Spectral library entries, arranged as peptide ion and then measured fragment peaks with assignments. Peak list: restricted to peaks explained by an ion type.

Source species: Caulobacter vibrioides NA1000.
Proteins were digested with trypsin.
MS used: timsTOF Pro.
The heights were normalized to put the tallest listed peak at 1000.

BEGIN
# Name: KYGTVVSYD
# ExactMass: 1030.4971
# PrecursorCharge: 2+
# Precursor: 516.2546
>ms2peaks
735.400 1000 = b7
549.299 698 = b5
717.391 678 = b7-H2O
648.371 540 = b6
297.104 265 = y2
630.359 203 = b6-H2O
898.467 165 = b8
707.410 155 = a7
450.232 127 = b4
258.142 119 = int. GTV
531.292 116 = b5-H2O
620.376 114 = a6
432.218 105 = b4-H2O
END
Estimated probability: 99%

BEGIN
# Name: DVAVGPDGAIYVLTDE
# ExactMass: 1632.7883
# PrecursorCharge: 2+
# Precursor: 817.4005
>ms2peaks
895.457 1000 = b10
286.143 876 = b3
1157.582 790 = b12
477.223 700 = y4
1249.596 666 = y12
263.082 663 = y2
852.444 524 = y7
364.137 517 = y3
346.125 461 = y3-H2O
739.349 457 = y6
1058.522 446 = b11
442.228 356 = b5
576.294 330 = y5
477.275 225 = int. YVLT
END
Estimated probability: 99%